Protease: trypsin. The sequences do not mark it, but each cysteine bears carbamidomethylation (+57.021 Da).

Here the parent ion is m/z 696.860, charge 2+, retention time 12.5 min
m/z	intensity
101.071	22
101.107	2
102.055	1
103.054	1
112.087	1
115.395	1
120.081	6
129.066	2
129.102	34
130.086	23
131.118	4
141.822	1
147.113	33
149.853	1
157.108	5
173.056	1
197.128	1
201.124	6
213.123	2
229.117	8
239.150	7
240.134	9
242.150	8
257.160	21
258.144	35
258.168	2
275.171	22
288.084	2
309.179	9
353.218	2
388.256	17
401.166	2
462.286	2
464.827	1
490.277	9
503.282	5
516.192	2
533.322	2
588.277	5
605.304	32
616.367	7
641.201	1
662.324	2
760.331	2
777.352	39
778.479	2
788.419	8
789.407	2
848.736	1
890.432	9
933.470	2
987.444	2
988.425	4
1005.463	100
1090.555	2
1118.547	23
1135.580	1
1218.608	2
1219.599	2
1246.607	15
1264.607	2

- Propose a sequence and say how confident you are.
  RSFVDGDLDIQK
Estimated confidence: 99%
Competing matches: -

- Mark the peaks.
  101.071 (Q immonium), 101.107 (K immonium), 112.087 (R-NH3 immonium), 120.081 (F immonium), 129.102 (y1-H2O), 130.086 (y1-NH3), 147.113 (y1), 173.056 (int. DG), 201.124 (int. DL-CO), 229.117 (int. DL), 242.150 (int. IQ), 257.160 (y2-H2O), 258.144 (y2-NH3), 275.171 (y2), 288.084 (int. DGD), 388.256 (y3), 401.166 (int. DGDL), 462.286 (a4), 490.277 (b4), 503.282 (y4), 588.277 (b5-NH3), 605.304 (b5), 616.367 (y5), 662.324 (b6), 760.331 (b7-NH3), 777.352 (b7), 788.419 (y7), 890.432 (b8), 987.444 (b9-H2O), 1005.463 (b9), 1090.555 (a10), 1118.547 (b10), 1218.608 (y11-H2O), 1246.607 (b11)

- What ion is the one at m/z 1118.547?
  That's b10 at m/z 1118.547, in other words the first 10 residues (RSFVDGDLDI), charge 1+.

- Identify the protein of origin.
  Uncharacterized protein (B0X41_06325, A0A2A6X351, Helicobacter pylori), residues 29 to 40 (other genes whose proteins hold it: 21).

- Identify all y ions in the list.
  y1, y2, y3, y4, y5 and y7.

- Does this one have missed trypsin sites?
  1 missed, following R1.